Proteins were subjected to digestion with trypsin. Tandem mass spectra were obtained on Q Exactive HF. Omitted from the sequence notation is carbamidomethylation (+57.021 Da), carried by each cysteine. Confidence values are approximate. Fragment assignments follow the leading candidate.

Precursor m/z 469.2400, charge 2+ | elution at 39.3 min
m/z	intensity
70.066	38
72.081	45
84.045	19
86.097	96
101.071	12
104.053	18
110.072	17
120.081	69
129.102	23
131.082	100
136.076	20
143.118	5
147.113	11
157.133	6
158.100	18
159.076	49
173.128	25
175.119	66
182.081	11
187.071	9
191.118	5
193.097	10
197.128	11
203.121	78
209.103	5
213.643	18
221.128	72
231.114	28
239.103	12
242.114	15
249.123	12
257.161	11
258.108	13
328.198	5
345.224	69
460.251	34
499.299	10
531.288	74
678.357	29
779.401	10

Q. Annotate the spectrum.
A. [(175.119, "y1"), (345.224, "y3"), (460.251, "y4"), (531.288, "y5"), (678.357, "y6"), (779.401, "y7"), (159.076, "b2"), (257.161, "y2-NH3"), (328.198, "y3-NH3"), (242.114, "b3-H2O"), (131.082, "a2"), (187.071, "internal AD"), (221.128, "internal TF-CO"), (231.114, "internal TF-H2O"), (249.123, "internal TF"), (258.108, "internal ADA"), (72.081, "imm(V)"), (120.081, "imm(F)")]

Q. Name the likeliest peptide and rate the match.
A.
1. SATFADAVR, near certain

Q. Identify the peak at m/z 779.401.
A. The identity of the m/z 779.401 peak is y7: the last 7 residues (TFADAVR), charge 1+.